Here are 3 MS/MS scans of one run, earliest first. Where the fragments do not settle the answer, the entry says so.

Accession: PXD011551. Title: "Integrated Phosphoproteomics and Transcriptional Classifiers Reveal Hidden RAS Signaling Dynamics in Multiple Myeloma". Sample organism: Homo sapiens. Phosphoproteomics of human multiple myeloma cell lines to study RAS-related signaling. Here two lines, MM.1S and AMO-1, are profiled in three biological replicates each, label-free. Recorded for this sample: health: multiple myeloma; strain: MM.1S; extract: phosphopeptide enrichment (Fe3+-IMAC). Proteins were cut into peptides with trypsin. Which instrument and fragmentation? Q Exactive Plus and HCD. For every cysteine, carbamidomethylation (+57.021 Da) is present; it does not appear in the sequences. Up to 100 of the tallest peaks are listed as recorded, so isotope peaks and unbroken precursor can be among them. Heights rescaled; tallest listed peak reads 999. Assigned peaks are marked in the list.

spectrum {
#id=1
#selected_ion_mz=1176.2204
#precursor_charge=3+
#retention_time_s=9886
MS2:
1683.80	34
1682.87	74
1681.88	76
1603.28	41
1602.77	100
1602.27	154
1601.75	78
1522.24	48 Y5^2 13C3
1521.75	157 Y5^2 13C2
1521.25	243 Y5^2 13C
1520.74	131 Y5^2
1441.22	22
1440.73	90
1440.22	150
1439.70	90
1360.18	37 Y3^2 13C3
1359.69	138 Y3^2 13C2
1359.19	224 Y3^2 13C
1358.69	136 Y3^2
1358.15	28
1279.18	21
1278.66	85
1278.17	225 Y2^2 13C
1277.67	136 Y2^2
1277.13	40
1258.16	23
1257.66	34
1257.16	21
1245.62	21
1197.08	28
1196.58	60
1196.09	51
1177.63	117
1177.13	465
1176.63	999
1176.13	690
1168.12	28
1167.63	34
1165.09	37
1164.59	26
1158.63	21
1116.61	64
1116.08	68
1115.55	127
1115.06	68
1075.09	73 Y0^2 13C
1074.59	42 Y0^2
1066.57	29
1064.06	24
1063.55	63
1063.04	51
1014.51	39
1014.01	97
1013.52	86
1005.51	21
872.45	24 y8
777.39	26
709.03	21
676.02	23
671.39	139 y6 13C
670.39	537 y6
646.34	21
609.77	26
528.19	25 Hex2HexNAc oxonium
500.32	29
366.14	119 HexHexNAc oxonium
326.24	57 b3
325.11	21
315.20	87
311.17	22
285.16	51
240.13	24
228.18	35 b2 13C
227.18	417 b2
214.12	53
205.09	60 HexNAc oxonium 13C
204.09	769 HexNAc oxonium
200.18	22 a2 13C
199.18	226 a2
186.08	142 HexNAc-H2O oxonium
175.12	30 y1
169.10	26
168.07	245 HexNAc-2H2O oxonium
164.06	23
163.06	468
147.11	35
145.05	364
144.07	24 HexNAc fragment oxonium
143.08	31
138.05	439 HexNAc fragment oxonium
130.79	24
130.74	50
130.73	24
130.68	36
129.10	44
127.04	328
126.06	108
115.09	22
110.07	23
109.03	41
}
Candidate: IIVPLNNREN[Glycan:HexNAc2Hex6]ISDPTSPLR
Assignment confidence: highly likely, 90%
Other possibilities: nothing close
PTMs: an N-glycan of composition HexNAc2Hex6 on N10
Formula: C145H244N30O70
Explained intensity: 43%

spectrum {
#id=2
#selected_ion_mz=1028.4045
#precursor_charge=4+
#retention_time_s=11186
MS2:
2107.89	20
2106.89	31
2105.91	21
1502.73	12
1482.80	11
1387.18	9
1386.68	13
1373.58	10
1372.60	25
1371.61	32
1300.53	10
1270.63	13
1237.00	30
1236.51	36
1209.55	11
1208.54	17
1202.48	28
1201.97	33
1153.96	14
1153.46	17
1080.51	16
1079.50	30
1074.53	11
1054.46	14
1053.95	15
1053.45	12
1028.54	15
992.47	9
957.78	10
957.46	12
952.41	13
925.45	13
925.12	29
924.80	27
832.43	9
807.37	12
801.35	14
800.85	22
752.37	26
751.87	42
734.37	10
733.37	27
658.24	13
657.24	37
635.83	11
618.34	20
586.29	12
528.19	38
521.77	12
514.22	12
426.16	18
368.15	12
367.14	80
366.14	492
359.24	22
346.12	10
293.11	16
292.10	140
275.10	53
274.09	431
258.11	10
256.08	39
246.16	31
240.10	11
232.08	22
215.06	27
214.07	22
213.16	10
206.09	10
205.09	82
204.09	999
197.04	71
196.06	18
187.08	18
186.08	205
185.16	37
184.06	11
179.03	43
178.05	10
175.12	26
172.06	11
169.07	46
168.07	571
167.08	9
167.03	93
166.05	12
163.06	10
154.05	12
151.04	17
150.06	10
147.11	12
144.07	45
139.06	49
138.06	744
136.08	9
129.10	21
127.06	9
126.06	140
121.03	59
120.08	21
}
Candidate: unidentified

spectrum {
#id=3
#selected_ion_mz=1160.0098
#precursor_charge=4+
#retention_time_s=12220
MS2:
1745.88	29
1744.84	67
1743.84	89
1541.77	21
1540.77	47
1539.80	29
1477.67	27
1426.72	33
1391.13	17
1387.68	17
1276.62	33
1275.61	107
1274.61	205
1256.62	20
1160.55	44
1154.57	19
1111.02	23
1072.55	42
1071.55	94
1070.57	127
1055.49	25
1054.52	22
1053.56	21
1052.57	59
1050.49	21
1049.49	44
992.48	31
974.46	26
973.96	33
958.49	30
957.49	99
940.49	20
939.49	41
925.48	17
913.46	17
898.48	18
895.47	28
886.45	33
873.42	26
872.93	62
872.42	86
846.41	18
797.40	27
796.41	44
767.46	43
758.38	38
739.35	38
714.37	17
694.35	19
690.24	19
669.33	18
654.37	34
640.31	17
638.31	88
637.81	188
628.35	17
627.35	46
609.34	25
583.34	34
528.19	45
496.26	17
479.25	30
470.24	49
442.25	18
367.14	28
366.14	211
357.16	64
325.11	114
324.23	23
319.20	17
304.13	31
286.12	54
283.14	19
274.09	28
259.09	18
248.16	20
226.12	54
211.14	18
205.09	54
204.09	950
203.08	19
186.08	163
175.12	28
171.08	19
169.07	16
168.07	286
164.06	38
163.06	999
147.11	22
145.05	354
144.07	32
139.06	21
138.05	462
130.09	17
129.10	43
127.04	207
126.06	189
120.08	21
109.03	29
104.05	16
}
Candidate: no reliable match